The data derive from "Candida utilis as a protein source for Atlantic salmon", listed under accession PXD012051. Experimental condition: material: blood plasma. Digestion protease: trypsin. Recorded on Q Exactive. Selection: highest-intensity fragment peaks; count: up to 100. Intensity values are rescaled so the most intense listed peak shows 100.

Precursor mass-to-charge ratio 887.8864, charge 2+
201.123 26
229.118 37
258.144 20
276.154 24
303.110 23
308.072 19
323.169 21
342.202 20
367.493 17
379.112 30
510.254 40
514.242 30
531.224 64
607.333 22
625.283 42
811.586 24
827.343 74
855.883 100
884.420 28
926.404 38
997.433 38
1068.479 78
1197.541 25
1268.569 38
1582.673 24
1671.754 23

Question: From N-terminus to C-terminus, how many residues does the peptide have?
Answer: 16 amino acid residues.

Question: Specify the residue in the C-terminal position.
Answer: Lysine (K).

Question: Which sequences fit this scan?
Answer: KM[+15.9949]C[+57.0215]AAEAAVSDDSFEK (firm)

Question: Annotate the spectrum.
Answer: 258.144 y2-H2O, 276.154 y2, 303.110 int C[+57.0215]AA, 308.072 int M[+15.9949]C[+57.0215], 379.112 int M[+15.9949]C[+57.0215]A, 510.254 y4, 514.242 b5-CH4SO, 625.283 y5, 827.343 y7, 855.883 prec-CH4SO++, 926.404 y8, 997.433 y9, 1068.479 y10, 1197.541 y11, 1268.569 y12, 1582.673 y15-CH4SO